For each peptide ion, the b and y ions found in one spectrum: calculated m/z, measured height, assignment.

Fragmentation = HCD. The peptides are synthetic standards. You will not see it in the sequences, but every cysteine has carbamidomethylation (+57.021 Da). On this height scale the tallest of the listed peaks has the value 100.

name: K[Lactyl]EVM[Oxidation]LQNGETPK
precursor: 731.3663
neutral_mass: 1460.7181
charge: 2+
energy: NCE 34
masses: [147.113, 244.166, 330.166, 345.213, 429.234, 531.277, 576.270, 645.320, 773.379, 886.463, 1033.498, 1132.567, 1261.609]
heights: [40, 100, 86, 21, 52, 10, 17, 27, 26, 42, 40, 37, 11]
assignment: ["y1+", "y2+", "b2+", "y3+", "b3+", "y5+", "b4+", "y6+", "y7+", "y8+", "y9+", "y10+", "y11+"]

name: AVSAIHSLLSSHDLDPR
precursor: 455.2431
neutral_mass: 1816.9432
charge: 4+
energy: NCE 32
masses: [171.113, 175.119, 258.145, 272.172, 329.182, 347.177, 376.688, 387.199, 446.766, 459.569, 463.720, 490.282, 497.263, 500.283, 549.953, 582.976, 615.310, 620.320, 688.849, 752.369, 824.426, 839.401, 892.525, 926.433, 1039.517]
heights: [12, 8, 1, 100, 1, 1, 1, 1, 1, 1, 1, 1, 1, 1, 2, 1, 2, 1, 19, 1, 1, 1, 1, 1, 1]
assignment: ["b2+", "y1+", "b3+", "y2+", "b4+", "y9+++", "y6++", "y3+", "b9++", "y12+++", "y8++", "b10++", "y13+++", "y4+", "y15+++", "y16+++", "y5+", "y11++", "y12++", "y6+", "y15++", "y7+", "b9+", "y8+", "y9+"]

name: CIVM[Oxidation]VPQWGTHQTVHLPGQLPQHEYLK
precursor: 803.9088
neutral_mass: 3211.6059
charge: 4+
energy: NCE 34
masses: [147.113, 457.740, 655.349, 844.406, 865.447, 914.473, 1027.557, 1185.111, 1212.637, 1297.667, 1309.690]
heights: [58, 18, 54, 26, 50, 100, 30, 20, 17, 28, 98]
assignment: ["y1+", "y7++", "y11++", "b7+", "y22+++", "y7+", "y8+", "y20++", "y10+", "y22++", "y11+"]

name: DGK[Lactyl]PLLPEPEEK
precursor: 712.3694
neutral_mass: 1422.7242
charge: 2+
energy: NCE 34
masses: [147.113, 173.056, 276.155, 373.172, 470.225, 502.251, 526.287, 631.293, 728.346, 841.430, 954.514, 1051.567]
heights: [23, 10, 8, 95, 3, 60, 3, 3, 100, 19, 3, 90]
assignment: ["y1+", "b2+", "y2+", "b3+", "b4+", "y4+", "y9++", "y5+", "y6+", "y7+", "y8+", "y9+"]

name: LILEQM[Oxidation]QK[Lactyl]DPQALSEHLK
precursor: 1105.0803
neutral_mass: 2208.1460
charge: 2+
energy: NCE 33
masses: [147.113, 227.175, 260.197, 340.259, 397.256, 469.302, 526.298, 597.361, 613.330, 726.414, 744.396, 797.452, 872.455, 925.510, 1022.563, 1137.590, 1187.598, 1337.706, 1465.765, 1612.800]
heights: [4, 55, 8, 13, 30, 8, 10, 3, 34, 17, 3, 21, 2, 3, 100, 23, 2, 11, 4, 2]
assignment: ["y1+", "b2+", "y2+", "b3+", "y3+", "b4+", "y4+", "b5+", "y5+", "y6+", "b6+", "y7+", "b7+", "y8+", "y9+", "y10+", "b9+", "y11+", "y12+", "y13+"]

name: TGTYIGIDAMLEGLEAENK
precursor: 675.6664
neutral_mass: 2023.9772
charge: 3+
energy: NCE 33
masses: [131.081, 147.113, 159.076, 260.124, 261.156, 390.198, 461.235, 536.271, 590.278, 703.362, 760.384, 821.404, 889.426, 1002.510, 1023.482]
heights: [10, 29, 18, 18, 43, 15, 47, 21, 51, 22, 100, 26, 70, 40, 28]
assignment: ["y2++", "y1+", "b2+", "b3+", "y2+", "y3+", "y4+", "b5+", "y5+", "y6+", "y7+", "b8+", "y8+", "y9+", "b10+"]

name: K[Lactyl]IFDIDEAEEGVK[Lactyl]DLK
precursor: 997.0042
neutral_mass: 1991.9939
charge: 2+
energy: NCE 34
masses: [147.113, 260.197, 314.207, 375.224, 461.276, 575.340, 576.303, 674.408, 689.387, 731.430, 804.414, 860.472, 989.515, 1060.552, 1189.595, 1304.622, 1417.706, 1532.733, 1679.801]
heights: [19, 30, 100, 26, 31, 73, 50, 17, 7, 53, 4, 35, 24, 37, 29, 61, 24, 20, 35]
assignment: ["y1+", "y2+", "b2+", "y3+", "b3+", "y4+", "b4+", "y5+", "b5+", "y6+", "b6+", "y7+", "y8+", "y9+", "y10+", "y11+", "y12+", "y13+", "y14+"]

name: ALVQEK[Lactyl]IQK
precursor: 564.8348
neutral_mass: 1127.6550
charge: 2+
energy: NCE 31
masses: [147.113, 185.128, 275.171, 284.197, 388.255, 412.255, 423.240, 472.774, 491.782, 588.372, 717.414, 741.414, 845.473, 854.498, 944.541]
heights: [89, 100, 19, 10, 9, 7, 13, 9, 1, 14, 51, 2, 54, 3, 53]
assignment: ["y1+", "b2+", "y2+", "b3+", "y3+", "b4+", "y6++", "y7++", "b8++", "y4+", "y5+", "b6+", "y6+", "b7+", "y7+"]

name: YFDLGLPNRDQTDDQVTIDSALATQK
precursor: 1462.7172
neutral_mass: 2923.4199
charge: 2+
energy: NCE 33
masses: [147.113, 275.171, 376.219, 426.166, 447.256, 560.340, 596.271, 631.377, 709.356, 718.409, 833.436, 889.903, 939.437, 946.520, 989.961, 1047.568, 1076.552, 1108.543, 1191.579, 1250.138, 1274.695, 1535.713, 1650.740, 1877.866]
heights: [26, 28, 92, 38, 100, 42, 24, 30, 28, 85, 54, 26, 30, 30, 25, 58, 21, 66, 25, 55, 25, 64, 79, 32]
assignment: ["y1+", "y2+", "y3+", "b3+", "y4+", "y5+", "b5+", "y6+", "b6+", "y7+", "y8+", "b15++", "b16++", "y9+", "b17++", "y10+", "b9+", "y20++", "b10+", "y23++", "y12+", "b13+", "b14+", "b16+"]

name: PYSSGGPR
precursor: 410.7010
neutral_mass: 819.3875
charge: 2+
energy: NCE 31
masses: [175.119, 261.123, 272.172, 329.193, 348.155, 362.175, 386.215, 473.247, 560.279, 723.342]
heights: [16, 18, 1, 1, 4, 2, 8, 14, 100, 56]
assignment: ["y1+", "b2+", "y2+", "y3+", "b3+", "y7++", "y4+", "y5+", "y6+", "y7+"]

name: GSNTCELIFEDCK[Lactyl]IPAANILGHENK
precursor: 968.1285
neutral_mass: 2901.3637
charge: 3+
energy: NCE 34
masses: [131.081, 145.061, 147.113, 261.156, 360.151, 390.198, 527.257, 582.312, 584.279, 638.854, 697.363, 810.447, 924.490, 954.429, 995.527, 1066.564, 1163.617, 1192.102, 1276.701, 1322.641, 1476.817]
heights: [1, 1, 6, 6, 6, 2, 8, 12, 19, 1, 13, 5, 5, 4, 12, 6, 100, 100, 8, 4, 2]
assignment: ["y2++", "b2+", "y1+", "y2+", "b4+", "y3+", "y4+", "y11++", "y5+", "y12++", "y6+", "y7+", "y8+", "b16++", "y9+", "y10+", "y11+", "y20++", "y12+", "y22++", "y13+"]

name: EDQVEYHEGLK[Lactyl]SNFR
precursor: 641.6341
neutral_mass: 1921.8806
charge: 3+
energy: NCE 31
masses: [175.119, 245.077, 322.187, 362.193, 373.135, 436.230, 472.204, 511.767, 523.262, 580.296, 601.246, 661.828, 700.820, 723.378, 726.349, 744.336, 775.884, 836.462, 839.913, 893.484, 897.426, 1022.527, 1087.433, 1159.585, 1200.517, 1322.649, 1400.633, 1451.691]
heights: [48, 19, 10, 9, 32, 16, 14, 1, 73, 96, 1, 57, 1, 58, 78, 1, 50, 10, 6, 100, 12, 72, 1, 12, 1, 3, 1, 3]
assignment: ["y1+", "b2+", "y2+", "y5++", "b3+", "y3+", "b4+", "y8++", "y4+", "y9++", "b5+", "y10++", "b11++", "y5+", "y11++", "b12++", "y12++", "y6+", "y13++", "y7+", "y14++", "y8+", "b9+", "y9+", "b10+", "y10+", "b11+", "y11+"]

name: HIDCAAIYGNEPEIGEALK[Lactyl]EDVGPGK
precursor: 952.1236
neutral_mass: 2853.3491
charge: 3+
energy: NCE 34
masses: [147.113, 204.134, 251.150, 301.187, 358.208, 366.177, 457.277, 526.208, 572.304, 701.346, 901.463, 1001.451, 1014.547, 1085.584, 1271.648]
heights: [63, 10, 25, 45, 100, 13, 43, 30, 60, 60, 44, 63, 21, 28, 37]
assignment: ["y1+", "y2+", "b2+", "y3+", "y4+", "b3+", "y5+", "b4+", "y6+", "y7+", "y8+", "b9+", "y9+", "y10+", "y12+"]